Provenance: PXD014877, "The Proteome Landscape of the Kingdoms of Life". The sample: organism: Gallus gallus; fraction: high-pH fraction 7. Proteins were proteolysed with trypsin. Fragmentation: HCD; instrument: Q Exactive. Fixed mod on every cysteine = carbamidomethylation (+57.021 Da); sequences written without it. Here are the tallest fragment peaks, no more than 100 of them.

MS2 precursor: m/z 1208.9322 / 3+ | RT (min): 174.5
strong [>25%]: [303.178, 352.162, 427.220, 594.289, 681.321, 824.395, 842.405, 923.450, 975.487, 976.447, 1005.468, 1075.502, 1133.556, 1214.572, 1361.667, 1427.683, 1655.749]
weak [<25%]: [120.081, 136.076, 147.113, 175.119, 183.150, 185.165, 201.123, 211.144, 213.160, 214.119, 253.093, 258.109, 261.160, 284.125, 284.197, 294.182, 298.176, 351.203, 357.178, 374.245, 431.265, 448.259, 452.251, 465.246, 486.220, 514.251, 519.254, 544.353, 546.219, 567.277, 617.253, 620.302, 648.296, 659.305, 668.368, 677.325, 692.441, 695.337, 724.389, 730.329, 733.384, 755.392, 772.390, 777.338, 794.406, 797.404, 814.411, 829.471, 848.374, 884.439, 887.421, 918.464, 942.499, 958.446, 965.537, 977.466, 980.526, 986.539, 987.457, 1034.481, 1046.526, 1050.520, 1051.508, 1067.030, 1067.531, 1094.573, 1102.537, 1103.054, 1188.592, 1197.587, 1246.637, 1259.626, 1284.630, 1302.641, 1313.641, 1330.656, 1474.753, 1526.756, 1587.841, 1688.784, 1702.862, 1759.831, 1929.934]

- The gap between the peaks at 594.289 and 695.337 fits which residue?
  They sit 101.048 apart, and that matches threonine (T) (residue mass 101.048).

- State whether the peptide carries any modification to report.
  The answer is no.

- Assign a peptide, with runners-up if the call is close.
  1. DHVLETFYPISPTIDLQEVNVYQELNDTGFK: almost certain, 99%

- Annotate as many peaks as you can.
  - 120.081: Imm-F
- 136.076: Imm-Y
- 147.113: y1
- 183.150: PI-28 internal
- 185.165: VL-28 internal
- 201.123: IS internal
- 211.144: PI internal
- 213.160: VL internal
- 214.119: VN internal
- 253.093: b2
- 258.109: QE internal
- 294.182: y2
- 298.176: PIS internal
- 351.203: y3
- 352.162: b3
- 357.178: DLQ internal
- 427.220: PTID internal
- 452.251: y4
- 465.246: b4
- 486.220: DLQE internal
- 567.277: y5
- 594.289: b5
- 677.325: b6-18
- 681.321: y6
- 695.337: b6
- 794.406: y7
- 814.411: a7
- 824.395: b7-18
- 842.405: b7
- 923.450: y8
- 987.457: b8-18
- 1005.468: b8
- 1034.481: y9-17
- 1051.508: y9
- 1197.587: b10-18
- 1214.572: y10
- 1284.630: b11-18
- 1302.641: b11
- 1313.641: y11
- 1427.683: y12
- 1526.756: y13

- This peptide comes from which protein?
  Large ribosomal subunit protein mL37 (MRPL37, Q5ZI69, Gallus gallus), residues 256 to 286.

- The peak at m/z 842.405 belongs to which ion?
  Assignment for m/z 842.405: b7, i.e. the first 7 residues (DHVLETF), charge 1+.

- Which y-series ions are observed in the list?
  y1, y2, y3, y4, y5, y6, y7, y8, y9, y10, y11, y12 and y13.

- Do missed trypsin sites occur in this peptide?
  Zero.